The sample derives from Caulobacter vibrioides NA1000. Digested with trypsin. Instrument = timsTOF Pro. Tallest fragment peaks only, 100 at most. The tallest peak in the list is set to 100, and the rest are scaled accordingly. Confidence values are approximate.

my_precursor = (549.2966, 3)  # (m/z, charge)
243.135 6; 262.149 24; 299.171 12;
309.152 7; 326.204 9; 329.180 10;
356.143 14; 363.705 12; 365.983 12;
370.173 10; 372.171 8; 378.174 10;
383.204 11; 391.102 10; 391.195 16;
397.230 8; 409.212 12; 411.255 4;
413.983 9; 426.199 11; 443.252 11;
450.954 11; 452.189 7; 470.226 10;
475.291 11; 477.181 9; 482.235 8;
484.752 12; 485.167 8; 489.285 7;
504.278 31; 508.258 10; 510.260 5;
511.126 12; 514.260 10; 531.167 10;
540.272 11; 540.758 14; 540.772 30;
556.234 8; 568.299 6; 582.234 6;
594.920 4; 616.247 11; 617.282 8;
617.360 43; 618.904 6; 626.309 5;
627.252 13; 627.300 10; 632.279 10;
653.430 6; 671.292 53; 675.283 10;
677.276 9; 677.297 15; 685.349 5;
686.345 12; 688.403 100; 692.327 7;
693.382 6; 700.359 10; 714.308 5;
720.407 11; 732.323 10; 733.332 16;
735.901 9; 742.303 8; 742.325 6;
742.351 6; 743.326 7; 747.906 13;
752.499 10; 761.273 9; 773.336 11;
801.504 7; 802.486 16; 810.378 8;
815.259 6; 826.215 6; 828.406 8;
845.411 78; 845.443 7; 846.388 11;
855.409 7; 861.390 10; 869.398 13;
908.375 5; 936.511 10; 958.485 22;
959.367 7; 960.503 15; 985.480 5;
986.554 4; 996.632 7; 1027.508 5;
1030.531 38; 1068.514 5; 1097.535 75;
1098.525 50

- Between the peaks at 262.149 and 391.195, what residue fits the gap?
  The gap amounts to 129.046; the matching residue is glutamate (E) at residue mass 129.043.

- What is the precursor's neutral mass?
  1644.868 Da = 3 × (m/z − 1.00728).

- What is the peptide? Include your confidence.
  1) KGNTSEN[Deamidated]LIALLESR 0.90
2) KGN[Deamidated]TSENLIALLESR 0.05
The doubt is over which residue is modified.

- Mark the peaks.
  y2 at 262.15 | y3 at 391.20 | y4 at 504.28 | y5 at 617.36 | y6 at 688.40 | b6 at 617.28 | b6 2+ at 309.15 | b7 at 732.32 | b8 at 845.41 | b9 at 958.49 | b4-H2O at 383.20 | b7-H2O at 714.31 | LLES internal at 443.25

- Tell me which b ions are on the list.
  b6, b7, b8 and b9.

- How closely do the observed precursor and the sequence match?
  The computed m/z is 549.2967; the error is therefore -0.2 ppm.